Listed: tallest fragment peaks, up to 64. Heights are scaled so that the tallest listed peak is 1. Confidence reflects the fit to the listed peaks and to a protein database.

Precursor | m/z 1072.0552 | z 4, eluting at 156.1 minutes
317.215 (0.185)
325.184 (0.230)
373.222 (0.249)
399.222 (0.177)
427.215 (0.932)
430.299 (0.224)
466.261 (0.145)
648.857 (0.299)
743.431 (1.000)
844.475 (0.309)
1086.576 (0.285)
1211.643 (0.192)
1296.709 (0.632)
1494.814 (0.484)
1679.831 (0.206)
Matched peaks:
317.215	y(3)+
325.184	internal PLN
373.222	internal PFK
399.222	internal DLIG
427.215	internal PSIE
430.299	y(4)+
466.261	b(5)-H2O+
648.857	y(12)++
743.431	y(7)+
844.475	y(8)+
1086.576	y(10)+
1296.709	y(12)+
1494.814	y(14)+
Peptide call: SVPSIEPFKPLSSFNSFGQEIQNKEPTPLNQTPTDLIGK, 60%
Observed mass: 4284.192 Da

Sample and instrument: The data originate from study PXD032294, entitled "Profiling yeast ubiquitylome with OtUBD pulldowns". The biological material was derived from Saccharomyces cerevisiae. Sample details: material: whole cell lysate, affinity pulldown eluate; medium: YPD; time: mid-exponential phase. Protease used: trypsin. The measurements were made on Q Exactive.